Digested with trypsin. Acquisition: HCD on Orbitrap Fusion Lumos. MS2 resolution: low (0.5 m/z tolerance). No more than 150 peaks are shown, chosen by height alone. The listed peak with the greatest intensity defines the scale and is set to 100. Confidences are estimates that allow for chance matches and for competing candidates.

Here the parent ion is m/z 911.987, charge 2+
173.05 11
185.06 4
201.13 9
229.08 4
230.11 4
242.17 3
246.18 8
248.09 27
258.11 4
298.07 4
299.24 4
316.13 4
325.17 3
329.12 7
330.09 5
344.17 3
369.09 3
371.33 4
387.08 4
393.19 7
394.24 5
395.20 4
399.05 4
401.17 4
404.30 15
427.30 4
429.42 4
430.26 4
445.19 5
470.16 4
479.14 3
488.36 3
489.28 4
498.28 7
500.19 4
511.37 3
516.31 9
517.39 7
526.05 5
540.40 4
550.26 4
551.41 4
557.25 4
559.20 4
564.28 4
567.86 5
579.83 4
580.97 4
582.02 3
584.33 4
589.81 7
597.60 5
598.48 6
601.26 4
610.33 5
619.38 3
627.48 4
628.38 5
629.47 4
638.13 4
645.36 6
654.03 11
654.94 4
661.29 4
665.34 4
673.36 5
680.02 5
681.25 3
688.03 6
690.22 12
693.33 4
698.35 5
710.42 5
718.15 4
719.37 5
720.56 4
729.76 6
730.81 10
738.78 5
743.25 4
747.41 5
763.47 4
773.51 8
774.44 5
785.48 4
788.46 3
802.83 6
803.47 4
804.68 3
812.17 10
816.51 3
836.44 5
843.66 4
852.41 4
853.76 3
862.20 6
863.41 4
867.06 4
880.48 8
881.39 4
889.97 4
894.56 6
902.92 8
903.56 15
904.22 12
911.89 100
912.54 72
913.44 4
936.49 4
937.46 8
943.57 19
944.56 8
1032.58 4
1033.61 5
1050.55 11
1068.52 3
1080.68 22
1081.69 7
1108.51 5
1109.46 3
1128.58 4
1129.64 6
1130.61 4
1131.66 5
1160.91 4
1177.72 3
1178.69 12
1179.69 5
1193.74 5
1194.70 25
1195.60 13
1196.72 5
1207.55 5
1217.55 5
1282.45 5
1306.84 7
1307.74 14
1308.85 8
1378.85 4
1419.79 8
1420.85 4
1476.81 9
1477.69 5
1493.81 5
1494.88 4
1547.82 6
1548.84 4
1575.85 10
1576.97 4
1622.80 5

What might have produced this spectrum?
TVEDAINHGLQQLGVTK (prob. 99%)

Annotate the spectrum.
mz,ion
173.05,a2+
201.13,b2+
248.09,y2+
404.30,y4+
427.30,b4-H2O+
445.19,b4+
498.28,b5-H2O+
516.31,b5+
517.39,y5+
628.38,y6-NH3+
645.36,y6+
654.03,b12++
690.22,y13++
743.25,b7+
747.41,y14++
773.51,y7+
812.17,y15++
880.48,b8+
881.39,b8+ M+1
902.92,p-H2O++
937.46,b9+
943.57,y9+
944.56,y9+ M+1
1032.58,b10-H2O+
1050.55,b10+
1080.68,y10+
1081.69,y10+ M+1
1178.69,b11+
1179.69,b11+ M+1
1194.70,y11+
1195.60,y11+ M+1
1307.74,y12+
1308.85,y12+ M+1
1378.85,y13+
1419.79,b13+
1420.85,b13+ M+1
1476.81,b14+
1477.69,b14+ M+1
1493.81,y14+
1494.88,y14+ M+1
1575.85,b15+
1576.97,b15+ M+1
1622.80,y15+

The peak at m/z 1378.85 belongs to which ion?
The ion observed at m/z 1378.85 is y13+. It represents the last 13 residues (AINHGLQQLGVTK), charge 1+.

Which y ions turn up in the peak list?
y2, y4, y5, y6, y7, y9, y10, y11, y12, y13, y14 and y15.